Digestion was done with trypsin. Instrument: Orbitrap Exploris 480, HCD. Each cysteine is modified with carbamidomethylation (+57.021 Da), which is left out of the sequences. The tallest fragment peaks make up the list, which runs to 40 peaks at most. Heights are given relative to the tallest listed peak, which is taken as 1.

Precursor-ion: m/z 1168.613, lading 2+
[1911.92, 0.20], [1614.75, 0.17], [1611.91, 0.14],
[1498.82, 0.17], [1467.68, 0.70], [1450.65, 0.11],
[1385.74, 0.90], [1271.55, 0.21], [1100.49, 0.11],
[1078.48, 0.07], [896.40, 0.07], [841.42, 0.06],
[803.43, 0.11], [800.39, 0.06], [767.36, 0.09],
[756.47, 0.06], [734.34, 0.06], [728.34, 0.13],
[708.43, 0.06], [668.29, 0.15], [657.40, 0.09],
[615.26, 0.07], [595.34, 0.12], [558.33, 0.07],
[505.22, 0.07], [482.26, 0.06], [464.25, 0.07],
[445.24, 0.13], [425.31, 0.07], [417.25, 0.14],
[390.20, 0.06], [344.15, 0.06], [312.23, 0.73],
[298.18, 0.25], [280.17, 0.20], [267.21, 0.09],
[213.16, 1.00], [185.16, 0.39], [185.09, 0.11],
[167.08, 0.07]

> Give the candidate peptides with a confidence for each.
LVVLPSLFPVGNGFEVYDNEK
Probability correct: 0.99

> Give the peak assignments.
213.16: b(2); 312.23: b(3); 1467.68: y(13); 185.16: a(2); 298.18: int LPS; 1271.55: y(11); 1911.92: y(17); 280.17: int LPS-H2O; 1614.75: y(14); 668.29: y(5); 445.24: int PSLF; 1100.49: y(9); 185.09: int PS; 1450.65: y(13)-NH3; 767.36: y(6); 505.22: y(4); 167.08: int PS-H2O; 896.40: y(7); 425.31: b(4); 390.20: y(3); 734.34: y(13)++

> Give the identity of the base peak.
m/z 213.16 = b(2); the first 2 residues (LV), charge 1+.

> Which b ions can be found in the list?
b2, b3 and b4.

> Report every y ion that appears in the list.
y3, y4, y5, y6, y7, y9, y11, y13, y14 and y17.

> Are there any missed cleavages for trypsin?
No, none.